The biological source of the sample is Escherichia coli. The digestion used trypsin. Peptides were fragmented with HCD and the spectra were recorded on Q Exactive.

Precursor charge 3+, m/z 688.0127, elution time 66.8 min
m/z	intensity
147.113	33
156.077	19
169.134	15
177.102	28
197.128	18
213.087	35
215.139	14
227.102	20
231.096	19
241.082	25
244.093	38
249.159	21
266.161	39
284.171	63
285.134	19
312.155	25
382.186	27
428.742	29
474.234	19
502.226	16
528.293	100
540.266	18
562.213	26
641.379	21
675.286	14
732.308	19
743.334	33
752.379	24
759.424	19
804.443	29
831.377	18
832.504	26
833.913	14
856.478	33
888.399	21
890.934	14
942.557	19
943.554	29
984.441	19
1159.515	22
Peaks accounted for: 147.113 -> y1 | 284.171 -> y2 | 528.293 -> y4 | 641.379 -> y5 | 804.443 -> y6 | 244.093 -> b2 | 675.286 -> b5 | 732.308 -> b6 | 831.377 -> b7 | 888.399 -> b8 | 1159.515 -> b11 | 266.161 -> y2-H2O | 382.186 -> int(PFH)
Rank 1: DQFFHGVGVDGVYLPFHK
Reliability: 99%
PTMs: none
Monoisotopic mass: 2061.0108 Da
Protein: NADPH:quinone oxidoreductase MdaB (mdaB, P0AEY7)
Taxon: Escherichia coli
Order not fixed by the main ion series: D1-Q2, F3-H5, V9-G11, P15-F16